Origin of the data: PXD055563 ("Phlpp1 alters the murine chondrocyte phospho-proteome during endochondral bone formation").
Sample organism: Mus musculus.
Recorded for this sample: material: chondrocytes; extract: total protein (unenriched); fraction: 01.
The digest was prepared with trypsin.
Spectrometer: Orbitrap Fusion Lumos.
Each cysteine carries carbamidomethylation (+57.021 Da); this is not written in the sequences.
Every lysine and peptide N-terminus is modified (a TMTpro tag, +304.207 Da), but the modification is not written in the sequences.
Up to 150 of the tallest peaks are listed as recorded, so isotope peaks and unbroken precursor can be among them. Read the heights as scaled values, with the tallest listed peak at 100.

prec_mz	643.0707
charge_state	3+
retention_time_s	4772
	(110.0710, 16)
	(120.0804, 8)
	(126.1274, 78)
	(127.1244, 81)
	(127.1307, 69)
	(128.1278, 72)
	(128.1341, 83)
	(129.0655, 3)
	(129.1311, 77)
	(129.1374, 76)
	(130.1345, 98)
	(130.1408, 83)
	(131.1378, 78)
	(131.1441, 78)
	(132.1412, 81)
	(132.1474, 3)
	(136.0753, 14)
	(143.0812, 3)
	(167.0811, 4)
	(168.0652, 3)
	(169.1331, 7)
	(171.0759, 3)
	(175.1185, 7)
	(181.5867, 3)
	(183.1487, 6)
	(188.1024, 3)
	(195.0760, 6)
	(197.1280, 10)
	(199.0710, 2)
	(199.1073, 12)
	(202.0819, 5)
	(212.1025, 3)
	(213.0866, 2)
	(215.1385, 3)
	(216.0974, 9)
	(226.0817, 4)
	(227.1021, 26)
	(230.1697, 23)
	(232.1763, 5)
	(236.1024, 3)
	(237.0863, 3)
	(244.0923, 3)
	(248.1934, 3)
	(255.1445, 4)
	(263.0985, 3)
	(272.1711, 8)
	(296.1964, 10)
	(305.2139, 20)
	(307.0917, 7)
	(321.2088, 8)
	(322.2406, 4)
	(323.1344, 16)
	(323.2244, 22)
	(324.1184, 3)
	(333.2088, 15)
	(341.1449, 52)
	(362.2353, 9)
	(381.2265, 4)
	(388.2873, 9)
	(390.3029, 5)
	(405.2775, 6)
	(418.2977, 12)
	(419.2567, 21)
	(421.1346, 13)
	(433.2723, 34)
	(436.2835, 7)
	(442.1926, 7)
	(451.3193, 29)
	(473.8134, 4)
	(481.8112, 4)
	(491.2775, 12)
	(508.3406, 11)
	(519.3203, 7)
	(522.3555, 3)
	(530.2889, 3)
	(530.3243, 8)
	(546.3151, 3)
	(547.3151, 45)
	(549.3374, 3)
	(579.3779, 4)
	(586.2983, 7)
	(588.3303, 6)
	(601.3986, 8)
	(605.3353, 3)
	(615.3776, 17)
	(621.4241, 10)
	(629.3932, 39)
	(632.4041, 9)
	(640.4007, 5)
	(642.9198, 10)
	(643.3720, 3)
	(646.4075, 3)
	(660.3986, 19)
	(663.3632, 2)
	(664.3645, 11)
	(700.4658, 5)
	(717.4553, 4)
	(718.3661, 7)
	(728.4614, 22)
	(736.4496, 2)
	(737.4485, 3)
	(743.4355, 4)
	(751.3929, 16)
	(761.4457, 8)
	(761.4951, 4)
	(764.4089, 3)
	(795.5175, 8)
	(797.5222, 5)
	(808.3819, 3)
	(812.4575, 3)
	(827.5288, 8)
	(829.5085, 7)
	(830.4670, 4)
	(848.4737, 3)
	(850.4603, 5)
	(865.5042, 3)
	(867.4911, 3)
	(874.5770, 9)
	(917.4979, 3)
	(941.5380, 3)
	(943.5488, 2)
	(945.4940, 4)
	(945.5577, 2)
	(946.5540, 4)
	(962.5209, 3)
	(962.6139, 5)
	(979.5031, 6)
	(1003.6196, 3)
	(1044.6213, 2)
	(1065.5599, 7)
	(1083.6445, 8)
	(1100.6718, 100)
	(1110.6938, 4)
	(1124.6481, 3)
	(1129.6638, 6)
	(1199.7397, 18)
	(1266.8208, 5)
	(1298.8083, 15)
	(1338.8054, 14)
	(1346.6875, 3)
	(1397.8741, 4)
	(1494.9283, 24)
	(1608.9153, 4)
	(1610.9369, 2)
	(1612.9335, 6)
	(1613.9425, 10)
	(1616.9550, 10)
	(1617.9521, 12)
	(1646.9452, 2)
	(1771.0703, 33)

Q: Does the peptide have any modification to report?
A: The answer is no.

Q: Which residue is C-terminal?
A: Arginine (R)

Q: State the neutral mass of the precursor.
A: By the relation M = (m/z − 1.00728) × 3, M is 1926.190 Da.

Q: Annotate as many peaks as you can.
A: 175.1185 (y1 +R), 272.1711 (y2 +P), 761.4951 (y4 +GK), 874.5770 (y5 +L), 1003.6196 (y6 +E), 1100.6718 (y7 +P), 1199.7397 (y8 +V), 1298.8083 (y9 +V), 1397.8741 (y10 +V), 1494.9283 (y11 +P), 362.2353 (b1 +G), 433.2723 (b2 +A), 530.3243 (b3 +P), 629.3932 (b4 +V), 728.4614 (b5 +V), 827.5288 (b6 +V), 255.1445 (y2-NH3), 1083.6445 (y7-NH3), 405.2775 (a2), 601.3986 (a4), 700.4658 (a5), 296.1964 (internal PVV), 829.5085 (internal PELGK), 305.2139 (whole tag), 126.1274 (reporter), 127.1244 (reporter), 127.1307 (reporter), 128.1278 (reporter), 128.1341 (reporter), 129.1311 (reporter), 129.1374 (reporter), 130.1345 (reporter), 130.1408 (reporter), 131.1378 (reporter), 131.1441 (reporter), 132.1412 (reporter), 132.1474 (reporter)

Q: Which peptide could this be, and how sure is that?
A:
1. GAPVVVPELGKPR, probability 0.99
Further peaks fit a co-eluting peptide: ADPYVEITGTAGK/3 at m/z 644.03, with 451.3193 (y1), 491.2775 (b2), 508.3406 (y2), 579.3779 (y3), 588.3303 (b3), 737.4485 (y5), 751.3929 (b4), 850.4603 (b5), 979.5031 (b6)